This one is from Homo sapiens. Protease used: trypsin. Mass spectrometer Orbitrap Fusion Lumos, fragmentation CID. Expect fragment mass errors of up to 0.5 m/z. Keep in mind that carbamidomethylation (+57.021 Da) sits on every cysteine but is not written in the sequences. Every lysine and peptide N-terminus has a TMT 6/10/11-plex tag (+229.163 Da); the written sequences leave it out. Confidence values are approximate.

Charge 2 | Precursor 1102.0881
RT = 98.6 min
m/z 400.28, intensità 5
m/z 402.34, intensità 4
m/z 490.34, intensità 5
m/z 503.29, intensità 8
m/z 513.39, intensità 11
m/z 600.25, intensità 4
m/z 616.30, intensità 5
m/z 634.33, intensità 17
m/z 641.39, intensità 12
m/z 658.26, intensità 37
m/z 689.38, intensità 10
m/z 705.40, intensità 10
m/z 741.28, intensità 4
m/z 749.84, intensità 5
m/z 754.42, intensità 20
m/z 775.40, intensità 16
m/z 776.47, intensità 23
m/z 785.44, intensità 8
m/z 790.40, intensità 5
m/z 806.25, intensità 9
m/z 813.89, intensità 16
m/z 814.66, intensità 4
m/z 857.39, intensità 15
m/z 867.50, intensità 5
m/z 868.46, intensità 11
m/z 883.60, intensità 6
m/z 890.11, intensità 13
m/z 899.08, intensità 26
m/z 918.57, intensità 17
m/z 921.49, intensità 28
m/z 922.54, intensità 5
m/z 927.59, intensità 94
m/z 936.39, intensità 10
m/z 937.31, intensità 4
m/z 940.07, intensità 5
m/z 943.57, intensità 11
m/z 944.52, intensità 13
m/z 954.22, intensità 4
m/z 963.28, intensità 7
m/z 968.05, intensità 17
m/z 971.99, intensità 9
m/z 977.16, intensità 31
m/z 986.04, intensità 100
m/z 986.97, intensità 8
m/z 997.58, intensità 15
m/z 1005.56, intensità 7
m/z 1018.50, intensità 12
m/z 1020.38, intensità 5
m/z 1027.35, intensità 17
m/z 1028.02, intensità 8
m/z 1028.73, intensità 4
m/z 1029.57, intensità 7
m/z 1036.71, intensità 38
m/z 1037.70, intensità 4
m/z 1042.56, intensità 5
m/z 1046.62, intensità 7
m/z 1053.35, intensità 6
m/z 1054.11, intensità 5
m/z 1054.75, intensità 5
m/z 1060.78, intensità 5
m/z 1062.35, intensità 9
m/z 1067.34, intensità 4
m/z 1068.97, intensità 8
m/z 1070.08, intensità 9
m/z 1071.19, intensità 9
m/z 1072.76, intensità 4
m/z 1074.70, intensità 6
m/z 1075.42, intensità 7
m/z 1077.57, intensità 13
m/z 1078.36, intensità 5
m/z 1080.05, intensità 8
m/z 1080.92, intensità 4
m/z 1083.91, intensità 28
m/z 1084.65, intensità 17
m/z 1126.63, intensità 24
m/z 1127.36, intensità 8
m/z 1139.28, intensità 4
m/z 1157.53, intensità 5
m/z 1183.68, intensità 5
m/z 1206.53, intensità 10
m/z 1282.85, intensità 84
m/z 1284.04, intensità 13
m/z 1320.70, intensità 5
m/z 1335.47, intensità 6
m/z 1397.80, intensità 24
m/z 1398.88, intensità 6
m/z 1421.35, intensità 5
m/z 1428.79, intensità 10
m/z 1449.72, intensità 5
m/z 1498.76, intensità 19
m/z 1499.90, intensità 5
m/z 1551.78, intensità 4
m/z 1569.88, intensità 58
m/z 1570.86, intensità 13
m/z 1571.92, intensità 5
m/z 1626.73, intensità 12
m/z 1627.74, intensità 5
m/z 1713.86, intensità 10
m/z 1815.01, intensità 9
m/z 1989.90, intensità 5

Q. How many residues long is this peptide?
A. Length: 20 residues.

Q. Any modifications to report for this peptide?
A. None.

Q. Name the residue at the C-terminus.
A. It is leucine or isoleucine (L/I).

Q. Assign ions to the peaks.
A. 490.34 y5+; 634.33 y7+; 705.40 y8+; 921.49 y10+; 1020.38 y11+; 1077.57 y12+; 1206.53 y13+; 1449.72 y15+; 400.28 b2+; 513.39 b3+; 641.39 b4+; 754.42 b5+; 868.46 b6+; 997.58 b7+; 1126.63 b8+; 1183.68 b9+; 1282.85 b10+; 1397.80 b11+; 1498.76 b12+; 1569.88 b13+; 1626.73 b14+; 1713.86 b15+; 1815.01 b16+; 616.30 y7-H2O+; 1551.78 b13-H2O+; 922.54 y10+ M+1; 1284.04 b10+ M+1; 1398.88 b11+ M+1; 1499.90 b12+ M+1; 1570.86 b13+ M+1; 1627.74 b14+ M+1

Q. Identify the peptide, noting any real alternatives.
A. AVLQLNEEGVDTAGSTGVTL
How sure: 0.99

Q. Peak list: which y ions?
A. y5, y7, y8, y10, y11, y12, y13 and y15.